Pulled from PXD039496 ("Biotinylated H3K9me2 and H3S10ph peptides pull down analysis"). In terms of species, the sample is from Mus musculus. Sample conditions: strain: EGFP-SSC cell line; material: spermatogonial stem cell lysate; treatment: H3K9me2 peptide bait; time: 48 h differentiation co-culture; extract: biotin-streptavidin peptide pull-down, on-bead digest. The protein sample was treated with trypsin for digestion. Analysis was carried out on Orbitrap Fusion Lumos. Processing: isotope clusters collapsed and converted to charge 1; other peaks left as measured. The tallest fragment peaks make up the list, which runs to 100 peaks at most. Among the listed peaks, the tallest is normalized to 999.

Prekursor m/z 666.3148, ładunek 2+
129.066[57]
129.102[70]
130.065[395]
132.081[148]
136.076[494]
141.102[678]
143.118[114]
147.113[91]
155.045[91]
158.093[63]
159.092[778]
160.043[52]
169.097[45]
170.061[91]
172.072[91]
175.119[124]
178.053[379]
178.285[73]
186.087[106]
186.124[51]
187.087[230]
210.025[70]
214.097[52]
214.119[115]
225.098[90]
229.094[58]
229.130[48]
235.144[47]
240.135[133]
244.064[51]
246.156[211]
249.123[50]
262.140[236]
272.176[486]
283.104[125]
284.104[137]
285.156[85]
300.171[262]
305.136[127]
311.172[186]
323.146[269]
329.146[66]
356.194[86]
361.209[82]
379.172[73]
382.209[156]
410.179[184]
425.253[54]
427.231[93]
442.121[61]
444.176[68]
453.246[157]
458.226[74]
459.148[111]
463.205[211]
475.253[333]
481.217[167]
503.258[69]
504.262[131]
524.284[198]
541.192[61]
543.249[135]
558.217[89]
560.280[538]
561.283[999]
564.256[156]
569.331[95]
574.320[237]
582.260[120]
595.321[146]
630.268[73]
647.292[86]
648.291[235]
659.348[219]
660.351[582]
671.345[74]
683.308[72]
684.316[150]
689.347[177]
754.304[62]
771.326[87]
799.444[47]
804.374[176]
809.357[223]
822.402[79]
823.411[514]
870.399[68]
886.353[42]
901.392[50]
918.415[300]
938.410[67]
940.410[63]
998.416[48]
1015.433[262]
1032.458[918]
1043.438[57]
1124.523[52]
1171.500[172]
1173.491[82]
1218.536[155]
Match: IWNNDDVNVDK
How sure: very strong
Molecular formula: C57H86N16O21 | Calculated monoisotopic mass: 1330.6153 Da | Matched intensity: 29% | Bonds covered: 10 of 10 | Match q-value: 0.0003 | Source protein: Nucleolar protein 11 (Nol11, Q8BJW5) | Species: Mus musculus | Order taken from the database: none
Assignments: {"1032.458": "y9", "159.092": "Imm-W", "272.176": "a2", "475.253": "y4", "918.415": "y8", "300.171": "b2", "1015.433": "y9-NH3", "574.320": "y5", "262.140": "y2", "689.347": "y6", "804.374": "y7", "1218.536": "y10", "459.148": "int(NNDD)", "147.113": "y1", "361.209": "y3", "458.226": "y4-NH3", "129.102": "y1-H2O", "444.176": "int(NDDV)", "329.146": "int(DVN)", "901.392": "y8-NH3"}